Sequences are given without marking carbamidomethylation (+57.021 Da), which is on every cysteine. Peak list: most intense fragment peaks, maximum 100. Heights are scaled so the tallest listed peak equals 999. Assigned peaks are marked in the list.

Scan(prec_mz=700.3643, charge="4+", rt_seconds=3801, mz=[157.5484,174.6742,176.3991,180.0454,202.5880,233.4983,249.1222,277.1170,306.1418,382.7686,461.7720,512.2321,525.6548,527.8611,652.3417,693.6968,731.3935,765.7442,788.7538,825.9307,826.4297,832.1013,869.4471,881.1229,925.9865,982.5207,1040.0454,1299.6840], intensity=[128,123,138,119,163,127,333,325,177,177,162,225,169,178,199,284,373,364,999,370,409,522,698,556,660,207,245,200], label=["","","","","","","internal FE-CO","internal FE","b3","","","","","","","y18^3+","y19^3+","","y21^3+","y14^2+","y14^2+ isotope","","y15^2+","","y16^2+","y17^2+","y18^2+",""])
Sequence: SAFEATLDLLSGKYPSTEFAELRPR - 0.90
Elemental formula: C126H196N32O40 | Theoretical neutral mass: 2797.4287 Da | Mass error: -0.2 ppm | Share of listed intensity explained: 59% | Bond coverage: 8 of 24 | Protein match: Lhr helicase/ probable uracil glycosylase (lhr, A0QT91) | Location: 477-501 | Protein's organism: Mycolicibacterium smegmatis | Neutral mass: 2797.428 Da

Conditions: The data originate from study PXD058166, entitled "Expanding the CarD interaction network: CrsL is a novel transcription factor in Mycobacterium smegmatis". Sample species: Mycolicibacterium smegmatis. Experimental condition: material: cells; genotype: CarD-FLAG; treatment: anhydrotetracycline induction; dose: 1 ng/mL anhydrotetracycline; time: exponential phase (6 h); medium: Middlebrook 7H9 with 0.2% glycerol and 0.05% Tween 80; extract: anti-FLAG immunoprecipitation eluate. Protease for the digest: trypsin. For these measurements the instrument was Orbitrap Fusion Lumos and fragmentation was done by HCD.